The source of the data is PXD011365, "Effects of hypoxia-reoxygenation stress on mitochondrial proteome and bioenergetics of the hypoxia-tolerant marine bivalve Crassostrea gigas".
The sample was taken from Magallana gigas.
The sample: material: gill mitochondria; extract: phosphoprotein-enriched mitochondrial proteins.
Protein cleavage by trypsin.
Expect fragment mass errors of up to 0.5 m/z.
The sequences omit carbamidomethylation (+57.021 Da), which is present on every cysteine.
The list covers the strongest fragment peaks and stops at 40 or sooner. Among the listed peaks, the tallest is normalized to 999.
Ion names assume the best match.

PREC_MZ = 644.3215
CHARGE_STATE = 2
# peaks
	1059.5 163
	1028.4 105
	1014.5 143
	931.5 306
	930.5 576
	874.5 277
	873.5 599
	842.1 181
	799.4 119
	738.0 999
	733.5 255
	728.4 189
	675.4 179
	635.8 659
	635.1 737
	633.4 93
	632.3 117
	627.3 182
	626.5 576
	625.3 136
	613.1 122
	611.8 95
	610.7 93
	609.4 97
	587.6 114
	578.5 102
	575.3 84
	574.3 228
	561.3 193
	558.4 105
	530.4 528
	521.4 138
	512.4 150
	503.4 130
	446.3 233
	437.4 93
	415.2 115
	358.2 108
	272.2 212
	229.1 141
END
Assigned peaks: 229.1: b2 | 358.2: b3 | 415.2: b4 | 437.4: y8 2+ | 446.3: y4 | 521.4: y10-H2O 2+ | 530.4: y10 2+ | 574.3: y5 | 575.3: y5 M+1 | 635.1: precursor-H2O 2+ | 675.4: y6 | 873.5: y8 | 874.5: y8 M+1 | 930.5: y9 | 931.5: y9 M+1 | 1059.5: y10
Hits:
1. LDEGPTTQGLEK: 0.90
Molecular formula: C54H90N14O22; Theoretical neutral mass: 1286.6354 Da; Matched intensity: 47%; Cleavages seen: 6 of 11; Measured neutral mass: 1286.628 Da